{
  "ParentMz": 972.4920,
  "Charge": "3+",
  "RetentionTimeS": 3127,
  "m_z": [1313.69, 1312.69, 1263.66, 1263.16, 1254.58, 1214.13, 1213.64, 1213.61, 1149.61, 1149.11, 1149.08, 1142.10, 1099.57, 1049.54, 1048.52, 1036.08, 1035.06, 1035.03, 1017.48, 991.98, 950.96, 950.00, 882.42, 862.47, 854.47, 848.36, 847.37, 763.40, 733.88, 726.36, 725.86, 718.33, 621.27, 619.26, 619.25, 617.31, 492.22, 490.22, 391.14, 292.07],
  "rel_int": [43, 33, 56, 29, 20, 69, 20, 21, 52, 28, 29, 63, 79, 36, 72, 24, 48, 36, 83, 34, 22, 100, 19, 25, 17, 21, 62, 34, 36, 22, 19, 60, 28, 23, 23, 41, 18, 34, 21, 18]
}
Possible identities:
- MC(+57.02)VVEVEGIPRPVPAC(+57.02)STAVSDGMIIK, probable
PTMs: carbamidomethylation on C2 and carbamidomethylation on C16
Elemental formula: C124H211N33O39S4
Precursor mass error: +4.0 ppm
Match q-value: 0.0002
Measured neutral mass: 2914.454 Da
Order not fixed by the main ion series: M1-C2, G8-I9, P10-V13, P14-T18, S21-K27
Peak annotations: 292.07 (b(2)) | 391.14 (b(3)) | 490.22 (b(4)) | 619.26 (b(5)) | 718.33 (b(6)) | 733.88 (b(13)^2) | 763.40 (y(7)) | 847.37 (b(7)) | 862.47 (y(8)) | 950.00 (y(18)^2) | 991.98 (b(18)^2) | 1017.48 (b(9)) | 1035.06 (y(20)^2) | 1099.57 (y(21)^2) | 1149.11 (y(22)^2) | 1149.61 (y(22)^2+i) | 1213.64 (y(23)^2) | 1263.16 (y(24)^2) | 1263.66 (y(24)^2+i) | 1312.69 (y(25)^2)

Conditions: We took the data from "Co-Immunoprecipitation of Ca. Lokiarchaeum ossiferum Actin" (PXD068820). Organism of origin: Candidatus Lokiarchaeum ossiferum. Sample conditions: material: formaldehyde-crosslinked cell lysate; treatment: IgG beads (control); extract: immunoprecipitation, on-bead digest. enzyme=trypsin. The instrument used was timsTOF HT.